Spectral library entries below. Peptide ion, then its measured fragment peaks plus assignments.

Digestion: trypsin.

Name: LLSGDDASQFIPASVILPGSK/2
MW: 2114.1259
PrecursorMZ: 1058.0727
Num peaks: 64
110.071 4
120.081 16 Imm-F
129.102 24 y1-H2O
130.076 6
147.113 9 y1
159.086 3
174.158 12
183.130 4
199.179 9 a2
201.122 6
217.097 5
227.173 6 b2
234.124 51
244.139 4
262.120 47
271.144 7
349.151 3
370.211 3 y4-H2O
375.195 46
388.219 71 y4
444.223 19
446.168 6
462.235 10
468.284 14 PASVI internal
475.240 3
487.320 7
501.299 22 y5
531.255 6
541.227 8
549.229 7
557.307 8
559.248 13
575.321 6
577.264 11
581.366 17 PASVIL internal
587.246 6
601.278 5 b6
605.257 8
614.387 13 y6
633.255 5
644.329 7
672.410 37
722.352 4
835.467 64
869.407 4 b9-H2O
887.413 8 b9
893.412 4
903.396 7
921.402 12
948.557 29
968.578 100 y10
986.509 11
1016.476 13 b10-H2O
1018.550 7
1035.584 99
1081.671 20 y11
1129.566 7 b11-H2O
1148.667 59
1228.734 18 y12
1300.597 7
1356.779 6 y13
1391.754 7
1409.778 49
1443.818 14 y14
Confidence: very strong, 99%

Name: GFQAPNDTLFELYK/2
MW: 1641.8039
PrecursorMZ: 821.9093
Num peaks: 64
101.070 38 Imm-Q
110.071 28
120.080 44 Imm-F
129.100 100
130.082 19
136.075 87 Imm-Y
147.112 32 y1
157.113 14
159.091 19
174.156 18
175.111 9
177.102 22 a2
183.128 29
185.130 17
187.104 20
199.154 13
201.122 15
205.097 16 b2
211.143 19
215.125 20
228.132 11
245.092 21
249.153 59
272.148 12
277.156 23
294.182 23
300.146 9
334.177 34
371.230 10
395.171 12
425.232 10
507.294 14
545.316 12
619.314 24
636.334 25
665.314 10
683.336 15
699.369 15 y5
704.395 13
708.357 27
711.331 13
729.352 16
732.393 14
735.396 22
739.343 14
747.377 13
757.350 20
775.377 18
803.379 25
840.419 13
845.450 12
977.504 14
1028.533 12 y8
1040.540 9
1076.492 15
1100.589 10
1142.558 16 y9
1161.558 11
1169.595 18
1222.593 9 y10-NH3
1239.628 71 y10
1310.664 16 y11
1569.724 14
1623.837 19
Confidence: very strong, 99%

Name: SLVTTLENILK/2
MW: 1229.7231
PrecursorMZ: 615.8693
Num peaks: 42
120.081 2
130.086 4 y1-NH3
147.112 6 y1
157.096 1
173.128 100 a2
183.113 1 b2-H2O
185.143 4
187.144 1 TL-CO internal
201.123 79 b2
213.160 1 LV internal
215.138 3 TL internal
228.135 2 NI internal
244.093 2 EN internal
255.171 4
257.201 3
260.197 5 y2
266.152 1
284.162 3
298.177 2
300.192 8 b3
357.175 7 LEN internal
373.282 3 y3
458.220 3
470.247 4
487.326 10 y4
523.251 2
559.272 5
598.357 3 y5-H2O
658.337 3
672.354 9
729.450 22 y6
753.413 3
771.423 4
812.487 3 y7-H2O
830.497 41 y7
895.521 4
895.525 5
931.546 82 y8
941.535 3
1012.607 3 y9-H2O
1012.611 4
1030.613 38 y9
Confidence: very strong, 99%

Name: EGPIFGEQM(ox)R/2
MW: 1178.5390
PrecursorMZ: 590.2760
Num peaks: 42
102.055 2 a1
110.071 1
116.070 4
120.081 8 Imm-F
129.102 3
136.075 4
141.066 1
155.081 7 GP internal
169.061 4 b2-H2O
175.119 5 y1
183.146 56
187.071 6 b2
205.097 1 FG internal
211.144 10 PI internal
238.119 2
240.171 4
249.126 2
253.166 5
266.114 33 b3-H2O
268.173 3
284.123 8 b3
322.154 2 y2
351.203 58
369.214 11 a4
379.199 11 b4-H2O
386.217 5 y3-CH4SO
397.208 3 b4
450.213 5 y3
515.254 6 y4-CH4SO
572.279 68 y5-CH4SO
579.253 6 y4
618.267 3 y5-H2O
636.276 74 y5
692.325 4
719.346 94 y6-CH4SO
783.345 100 y6
832.432 12 y7-CH4SO
896.429 16 y7
929.485 4 y8-CH4SO
929.488 6
993.482 13 y8
1050.511 2 y9
Confidence: very strong, 99%